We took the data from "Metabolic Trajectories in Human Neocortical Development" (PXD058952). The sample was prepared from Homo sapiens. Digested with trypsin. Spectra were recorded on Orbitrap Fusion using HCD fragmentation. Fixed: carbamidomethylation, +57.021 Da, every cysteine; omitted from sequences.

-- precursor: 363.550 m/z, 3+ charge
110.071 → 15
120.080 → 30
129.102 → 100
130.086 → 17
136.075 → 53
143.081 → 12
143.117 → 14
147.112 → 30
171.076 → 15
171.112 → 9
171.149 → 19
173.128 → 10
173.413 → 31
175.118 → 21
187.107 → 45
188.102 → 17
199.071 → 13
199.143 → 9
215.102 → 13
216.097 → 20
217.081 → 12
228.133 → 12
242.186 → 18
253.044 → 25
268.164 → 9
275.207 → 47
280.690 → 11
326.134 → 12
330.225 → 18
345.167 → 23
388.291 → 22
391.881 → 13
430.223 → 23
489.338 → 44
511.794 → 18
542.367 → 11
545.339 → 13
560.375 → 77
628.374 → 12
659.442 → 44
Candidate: NTDVVATLKK
Certainty: confident
Formula: C47H85N13O16
Matched intensity: 49%
Bonds covered: 7 of 9
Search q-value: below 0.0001
Measured neutral mass: 1087.628 Da
Stretches of unproven order: N1-T2, D3-V4
Peak annotations:
mz,ion
129.102,y1-H2O
130.086,y1-NH3
147.112,y1
188.102,a2
199.071,b2-NH3
216.097,b2
275.207,y2
280.690,y5^2+
330.225,y6^2+
388.291,y3
489.338,y4
542.367,y5-H2O
560.375,y5
659.442,y6